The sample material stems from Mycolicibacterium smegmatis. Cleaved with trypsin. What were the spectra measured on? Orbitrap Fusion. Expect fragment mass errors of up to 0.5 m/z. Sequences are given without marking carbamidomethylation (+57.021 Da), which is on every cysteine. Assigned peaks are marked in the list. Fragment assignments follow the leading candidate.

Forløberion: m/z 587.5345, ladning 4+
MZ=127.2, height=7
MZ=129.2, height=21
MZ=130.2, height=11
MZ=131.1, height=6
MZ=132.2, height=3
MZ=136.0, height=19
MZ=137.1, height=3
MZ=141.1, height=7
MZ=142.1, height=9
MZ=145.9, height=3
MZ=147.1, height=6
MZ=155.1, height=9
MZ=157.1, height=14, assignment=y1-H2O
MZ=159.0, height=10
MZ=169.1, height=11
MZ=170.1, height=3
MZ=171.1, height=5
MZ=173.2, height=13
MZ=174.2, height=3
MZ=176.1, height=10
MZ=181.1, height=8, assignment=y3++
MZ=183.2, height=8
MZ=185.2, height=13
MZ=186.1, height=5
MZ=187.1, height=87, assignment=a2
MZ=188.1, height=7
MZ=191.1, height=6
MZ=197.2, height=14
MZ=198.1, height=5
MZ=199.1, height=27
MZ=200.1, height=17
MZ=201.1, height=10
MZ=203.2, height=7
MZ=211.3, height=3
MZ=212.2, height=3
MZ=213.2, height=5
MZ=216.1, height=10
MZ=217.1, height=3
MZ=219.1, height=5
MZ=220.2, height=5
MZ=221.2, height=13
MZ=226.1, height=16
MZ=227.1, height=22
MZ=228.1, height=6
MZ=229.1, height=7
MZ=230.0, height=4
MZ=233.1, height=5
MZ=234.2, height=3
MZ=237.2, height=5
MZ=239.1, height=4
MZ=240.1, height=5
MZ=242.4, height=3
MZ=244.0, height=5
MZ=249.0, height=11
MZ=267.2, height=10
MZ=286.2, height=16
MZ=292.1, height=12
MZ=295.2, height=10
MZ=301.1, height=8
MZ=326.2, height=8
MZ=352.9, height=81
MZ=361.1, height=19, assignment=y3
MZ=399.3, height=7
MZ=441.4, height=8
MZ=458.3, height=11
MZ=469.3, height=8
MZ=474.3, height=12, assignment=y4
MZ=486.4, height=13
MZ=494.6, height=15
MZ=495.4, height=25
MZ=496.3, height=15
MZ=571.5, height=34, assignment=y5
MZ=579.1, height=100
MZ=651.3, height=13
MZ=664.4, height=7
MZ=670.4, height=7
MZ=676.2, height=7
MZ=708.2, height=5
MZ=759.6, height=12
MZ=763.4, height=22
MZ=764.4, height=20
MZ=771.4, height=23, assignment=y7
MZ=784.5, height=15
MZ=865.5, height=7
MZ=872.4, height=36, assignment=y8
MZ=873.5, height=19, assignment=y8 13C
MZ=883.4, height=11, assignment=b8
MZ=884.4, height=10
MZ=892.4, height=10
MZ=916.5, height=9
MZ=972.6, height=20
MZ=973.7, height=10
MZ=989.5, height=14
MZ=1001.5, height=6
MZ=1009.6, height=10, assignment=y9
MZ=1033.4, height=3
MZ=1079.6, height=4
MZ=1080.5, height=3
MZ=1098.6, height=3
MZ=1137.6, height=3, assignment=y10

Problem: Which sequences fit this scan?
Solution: {"DVAEHESDLTIQHTAEPIGER": "98%"}

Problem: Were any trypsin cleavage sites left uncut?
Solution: None.

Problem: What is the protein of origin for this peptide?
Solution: Protocatechuate 3,4-dioxygenase, beta subunit (pcaH, A0QVK0), residues 68 to 88.

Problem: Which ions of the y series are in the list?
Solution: y3, y4, y5, y7, y8, y9 and y10.

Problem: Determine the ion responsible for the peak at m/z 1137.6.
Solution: The peak at m/z 1137.6 is assigned to y10, which represents the last 10 residues (QHTAEPIGER), charge 1+.